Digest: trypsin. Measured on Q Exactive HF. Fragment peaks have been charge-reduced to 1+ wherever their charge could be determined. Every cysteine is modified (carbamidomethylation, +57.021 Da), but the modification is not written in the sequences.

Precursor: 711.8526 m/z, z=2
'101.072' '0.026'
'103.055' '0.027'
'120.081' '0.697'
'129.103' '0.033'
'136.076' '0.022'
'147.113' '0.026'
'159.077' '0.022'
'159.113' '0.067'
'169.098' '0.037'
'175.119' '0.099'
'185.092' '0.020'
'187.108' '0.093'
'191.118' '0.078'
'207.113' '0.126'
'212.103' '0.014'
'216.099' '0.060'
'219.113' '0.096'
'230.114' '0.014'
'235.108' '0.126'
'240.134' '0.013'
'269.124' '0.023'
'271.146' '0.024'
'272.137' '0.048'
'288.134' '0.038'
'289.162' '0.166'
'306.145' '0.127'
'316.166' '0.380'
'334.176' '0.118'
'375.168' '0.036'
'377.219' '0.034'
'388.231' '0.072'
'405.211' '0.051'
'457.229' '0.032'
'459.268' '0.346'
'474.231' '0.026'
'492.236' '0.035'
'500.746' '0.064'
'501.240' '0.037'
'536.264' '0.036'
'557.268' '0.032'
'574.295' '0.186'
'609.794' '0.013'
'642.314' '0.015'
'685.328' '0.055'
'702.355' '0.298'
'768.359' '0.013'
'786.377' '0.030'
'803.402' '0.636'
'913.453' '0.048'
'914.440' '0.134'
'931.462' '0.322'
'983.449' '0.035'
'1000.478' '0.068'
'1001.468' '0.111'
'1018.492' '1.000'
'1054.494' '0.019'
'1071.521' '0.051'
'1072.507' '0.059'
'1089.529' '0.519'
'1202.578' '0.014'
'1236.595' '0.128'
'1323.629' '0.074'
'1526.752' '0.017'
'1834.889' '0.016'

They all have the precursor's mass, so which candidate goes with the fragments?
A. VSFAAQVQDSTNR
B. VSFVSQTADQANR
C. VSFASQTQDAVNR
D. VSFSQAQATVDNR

C = VSFASQTQDAVNR.

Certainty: 99%
Matched peaks:
175.119 y1
289.162 y2
388.231 y3
459.268 y4
574.295 y5
702.355 y6
803.402 y7
931.462 y8
1018.492 y9
1089.529 y10
1236.595 y11
1323.629 y12
187.108 b2
334.176 b3
405.211 b4
272.137 y2-NH3
557.268 y5-NH3
685.328 y6-NH3
786.377 y7-NH3
913.453 y8-H2O
914.440 y8-NH3
457.229 y8-H2O²⁺
1000.478 y9-H2O
1001.468 y9-NH3
500.746 y9-H2O²⁺
501.240 y9-NH3²⁺
1071.521 y10-H2O
1072.507 y10-NH3
536.264 y10-H2O²⁺
609.794 y11-H2O²⁺
169.098 b2-H2O
316.166 b3-H2O
474.231 b5-H2O
159.113 a2
377.219 a4
159.077 internal AS
191.118 internal FA-CO
207.113 internal SF-CO
212.103 internal QT-H2O
216.099 internal SQ
219.113 internal FA
230.114 internal QT
235.108 internal SF
288.134 internal SFA-H2O
306.145 internal SFA
101.072 Imm-Q
120.081 Imm-F